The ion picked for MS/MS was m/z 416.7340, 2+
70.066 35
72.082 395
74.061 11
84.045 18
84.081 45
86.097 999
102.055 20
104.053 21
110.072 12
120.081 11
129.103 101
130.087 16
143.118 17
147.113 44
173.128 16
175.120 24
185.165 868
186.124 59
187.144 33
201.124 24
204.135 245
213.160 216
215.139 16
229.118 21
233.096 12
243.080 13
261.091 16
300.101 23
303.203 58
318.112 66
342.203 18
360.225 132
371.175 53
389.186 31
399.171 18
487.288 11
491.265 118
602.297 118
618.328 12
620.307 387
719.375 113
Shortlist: {"LVEMGVGK": "firm"}
Calculated mass: 831.4524 Da | Matched intensity: 93% | Bond coverage: 7 of 7 | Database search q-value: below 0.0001 | Observed mass: 831.453 Da | Residues the ladder does not order: none
Peak identities:
86.097,immonium L/I
185.165,a2
72.082,immonium V
620.307,y6
204.135,y2
213.160,b2
360.225,y4
602.297,y6-H2O
491.265,y5
719.375,y7
129.103,y1-H2O
318.112,int. EMG
186.124,y2-H2O
303.203,y3
84.081,immonium K-NH3
147.113,y1
201.124,int. VE-CO
300.101,int. EMG-H2O
104.053,immonium M
229.118,int. VE
102.055,immonium E
84.045,immonium E-H2O
342.203,b3
261.091,int. EM
130.087,y1-NH3
243.080,int. EM-H2O
233.096,int. EM-CO

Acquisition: The material is from Photorhabdus laumondii. For digestion, trypsin was used. The spectra were recorded on Q Exactive.